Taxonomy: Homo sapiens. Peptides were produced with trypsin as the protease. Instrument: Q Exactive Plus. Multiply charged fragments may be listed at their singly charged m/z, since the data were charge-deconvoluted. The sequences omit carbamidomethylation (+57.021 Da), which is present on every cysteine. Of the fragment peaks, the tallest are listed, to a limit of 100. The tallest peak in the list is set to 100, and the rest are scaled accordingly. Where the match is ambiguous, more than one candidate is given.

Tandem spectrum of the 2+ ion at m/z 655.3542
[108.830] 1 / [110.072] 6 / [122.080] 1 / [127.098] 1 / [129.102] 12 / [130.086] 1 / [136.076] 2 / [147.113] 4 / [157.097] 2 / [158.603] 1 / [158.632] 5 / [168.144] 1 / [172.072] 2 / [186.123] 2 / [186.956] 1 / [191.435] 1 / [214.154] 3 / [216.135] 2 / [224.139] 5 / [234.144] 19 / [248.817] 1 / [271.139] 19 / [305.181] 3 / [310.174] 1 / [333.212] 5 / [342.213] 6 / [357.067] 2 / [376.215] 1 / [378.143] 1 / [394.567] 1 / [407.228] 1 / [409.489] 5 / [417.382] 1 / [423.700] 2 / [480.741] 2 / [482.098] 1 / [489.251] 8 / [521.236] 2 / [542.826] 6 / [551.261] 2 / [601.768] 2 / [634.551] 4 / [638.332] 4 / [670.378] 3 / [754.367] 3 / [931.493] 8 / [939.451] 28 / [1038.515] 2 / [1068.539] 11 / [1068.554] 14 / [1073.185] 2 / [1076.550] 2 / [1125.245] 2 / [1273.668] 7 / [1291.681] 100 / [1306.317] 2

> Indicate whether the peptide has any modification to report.
No, none to report.

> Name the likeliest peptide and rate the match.
QIHNFSHLVSK
ID confidence: very high
Runners-up: none found

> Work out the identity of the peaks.
234.14: y2
1068.55: y9
129.10: y1-18
489.25: b8^2
931.49: y8
110.07: Imm-H
333.21: y3
224.14: b2-18
147.11: y1
214.15: a2
670.38: y6
1076.55: b9
423.70: b7-18^2
480.74: b8-17^2
216.14: y2-18
130.09: y1-17